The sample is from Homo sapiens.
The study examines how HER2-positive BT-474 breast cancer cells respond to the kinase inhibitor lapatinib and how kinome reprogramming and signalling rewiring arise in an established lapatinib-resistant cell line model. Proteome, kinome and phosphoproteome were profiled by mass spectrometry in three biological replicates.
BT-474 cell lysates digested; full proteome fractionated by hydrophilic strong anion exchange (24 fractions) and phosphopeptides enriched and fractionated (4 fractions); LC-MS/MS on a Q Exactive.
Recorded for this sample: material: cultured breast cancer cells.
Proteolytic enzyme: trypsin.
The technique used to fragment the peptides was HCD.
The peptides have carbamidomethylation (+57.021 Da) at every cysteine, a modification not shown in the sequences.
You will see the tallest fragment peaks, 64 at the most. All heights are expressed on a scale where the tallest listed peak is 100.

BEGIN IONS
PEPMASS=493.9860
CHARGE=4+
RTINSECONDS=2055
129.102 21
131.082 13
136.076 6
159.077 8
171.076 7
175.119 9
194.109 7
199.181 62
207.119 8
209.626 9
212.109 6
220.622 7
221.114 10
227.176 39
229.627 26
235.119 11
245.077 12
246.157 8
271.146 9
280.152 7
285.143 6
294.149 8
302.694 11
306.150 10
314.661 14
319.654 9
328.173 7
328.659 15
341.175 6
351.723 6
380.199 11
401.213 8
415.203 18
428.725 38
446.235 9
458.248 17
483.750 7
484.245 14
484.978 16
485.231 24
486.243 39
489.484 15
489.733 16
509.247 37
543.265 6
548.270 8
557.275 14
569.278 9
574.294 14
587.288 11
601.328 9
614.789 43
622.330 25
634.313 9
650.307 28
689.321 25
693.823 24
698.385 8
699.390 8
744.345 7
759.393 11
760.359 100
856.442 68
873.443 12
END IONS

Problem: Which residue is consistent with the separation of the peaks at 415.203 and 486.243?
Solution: Observed difference: 71.040. Matching residue: alanine (A). Residue mass: 71.037.

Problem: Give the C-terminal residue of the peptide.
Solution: Arginine, R.

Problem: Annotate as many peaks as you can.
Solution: 131.082 (int. SA-CO) | 136.076 (immonium Y) | 159.077 (int. SA) | 175.119 (y1) | 235.119 (int. PH) | 245.077 (int. DE) | 285.143 (b6-H2O(2+)) | 294.149 (b6(2+)) | 328.173 (b3) | 328.659 (b7-H2O(2+)) | 380.199 (y6(2+)) | 415.203 (b4) | 428.725 (y7(2+)) | 458.248 (a5) | 484.245 (y8-NH3(2+)) | 486.243 (b5) | 489.484 (parent-H2O(4+)) | 489.733 (parent-NH3(4+)) | 509.247 (y4) | 548.270 (y9-H2O(2+)) | 557.275 (y9(2+)) | 569.278 (b6-H2O) | 587.288 (b6) | 614.789 (y10(2+)) | 622.330 (y5) | 650.307 (y11(2+)) | 693.823 (y12(2+)) | 744.345 (y13(2+)) | 759.393 (y6) | 856.442 (y7)

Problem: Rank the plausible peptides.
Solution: GRNSATSADEQPHIGNYR
Posterior probability: 99%
Other possibilities: none